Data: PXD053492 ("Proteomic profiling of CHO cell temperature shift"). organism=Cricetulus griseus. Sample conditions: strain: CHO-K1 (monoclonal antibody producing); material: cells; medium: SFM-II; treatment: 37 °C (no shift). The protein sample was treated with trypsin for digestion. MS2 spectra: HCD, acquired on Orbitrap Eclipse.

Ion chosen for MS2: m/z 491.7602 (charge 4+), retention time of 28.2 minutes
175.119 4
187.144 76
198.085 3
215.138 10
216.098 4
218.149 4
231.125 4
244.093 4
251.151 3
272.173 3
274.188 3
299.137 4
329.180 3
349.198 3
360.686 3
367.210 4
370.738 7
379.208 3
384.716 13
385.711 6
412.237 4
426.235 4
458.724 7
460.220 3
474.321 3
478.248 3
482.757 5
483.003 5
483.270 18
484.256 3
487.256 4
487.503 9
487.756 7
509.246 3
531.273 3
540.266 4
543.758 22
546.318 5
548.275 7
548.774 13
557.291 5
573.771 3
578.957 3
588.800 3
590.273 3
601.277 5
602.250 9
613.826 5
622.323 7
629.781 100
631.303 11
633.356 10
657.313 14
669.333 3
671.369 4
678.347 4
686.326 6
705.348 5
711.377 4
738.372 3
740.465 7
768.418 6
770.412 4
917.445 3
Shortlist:
- TKHLEELQTNHSSLQAK (99%)
Mods: none | Mass error: -0.3 ppm | Cleavages seen: 10 of 16 | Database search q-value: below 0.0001 | Protein: Coiled-coil domain-containing protein 93 (Ccdc93, G3H5F2) | Protein positions: 330-346 | Taxon: Cricetulus griseus | Observed mass: 1963.012 Da | Order not fixed by the main ion series: T1-K2, L4-E5, T9-N10, S13-Q15, A16-K17
Assignments:
y_2 +AK: 218.15
y_5 +SLQ: 546.32
y_6 +S: 633.36
y_7 +H: 770.41
y_7++: 385.71
y_9+++ +TN: 329.18
y_10++ +Q: 557.29
y_11++ +L: 613.83
y_12++ +E: 678.35
y_15+++ +HLE: 578.96
b_3 +TKH: 367.21
b_6 +LEE: 738.37
b_7++ +L: 426.24
y_9-H2O++: 484.26
y_10-H2O++: 548.28
y_10-NH3++: 548.77
y_12-H2O++: 669.33
b_3-H2O: 349.20
b_6-H2O++: 360.69
b_10-H2O++: 588.80
prec-H2O++++: 487.26
prec-NH3++++: 487.50
prec-NH3++++ 13C: 487.76